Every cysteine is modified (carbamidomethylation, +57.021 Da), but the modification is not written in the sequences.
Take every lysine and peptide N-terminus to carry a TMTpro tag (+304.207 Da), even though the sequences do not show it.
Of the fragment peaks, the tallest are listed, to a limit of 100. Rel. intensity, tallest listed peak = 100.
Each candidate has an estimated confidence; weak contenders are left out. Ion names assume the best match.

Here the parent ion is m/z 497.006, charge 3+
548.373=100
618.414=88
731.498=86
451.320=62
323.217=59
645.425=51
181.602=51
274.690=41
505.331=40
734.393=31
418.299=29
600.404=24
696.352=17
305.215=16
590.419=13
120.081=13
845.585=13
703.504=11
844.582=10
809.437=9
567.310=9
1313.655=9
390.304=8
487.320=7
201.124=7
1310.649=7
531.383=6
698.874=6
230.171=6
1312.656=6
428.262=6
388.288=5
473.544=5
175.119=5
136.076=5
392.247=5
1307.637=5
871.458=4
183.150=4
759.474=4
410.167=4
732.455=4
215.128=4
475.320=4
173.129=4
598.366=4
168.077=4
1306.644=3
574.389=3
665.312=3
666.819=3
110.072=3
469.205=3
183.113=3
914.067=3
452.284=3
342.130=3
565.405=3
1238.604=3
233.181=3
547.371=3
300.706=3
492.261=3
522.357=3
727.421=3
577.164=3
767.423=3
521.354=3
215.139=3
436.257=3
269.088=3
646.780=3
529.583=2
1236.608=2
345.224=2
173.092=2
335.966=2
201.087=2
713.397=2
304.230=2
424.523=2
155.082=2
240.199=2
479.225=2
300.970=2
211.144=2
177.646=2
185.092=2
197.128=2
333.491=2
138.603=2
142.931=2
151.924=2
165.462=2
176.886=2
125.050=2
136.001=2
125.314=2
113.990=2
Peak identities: 548.373 [y2+], 618.414 [b3+], 731.498 [b4+], 451.320 [y1+], 323.217 [y3++], 645.425 [y3+], 274.690 [y2++], 505.331 [b2+], 418.299 [b1+], 600.404 [b3-H2O+], 305.215 [tag ion], 590.419 [a3+], 703.504 [a4+], 844.582 [b5+], 390.304 [a1+], 487.320 [b2-H2O+], 201.124 [internal SL], 183.150 [internal IP-CO], 173.129 [internal SL-CO], 183.113 [internal SL-H2O], 211.144 [internal IP]
Candidates, best first: {"ISLIIPPK": "almost certain"}
Modifications: only the fixed ones | Matched intensity: 64% | Neutral mass: 1487.996 Da

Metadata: Sample from Mus musculus. Reduction, alkylation, SP3 cleanup, trypsin/Lys-C digestion, TMTpro-16plex labelling, pooling, basic pH reverse-phase fractionation (24 fractions, 12 analysed), stage-tip desalting, LC-MS/MS on Orbitrap Eclipse. Sample conditions: multiplex: pooled TMTpro-16plex channels of mixed experimental conditions. Digest: trypsin. Instrument and fragmentation method: Orbitrap Eclipse, HCD.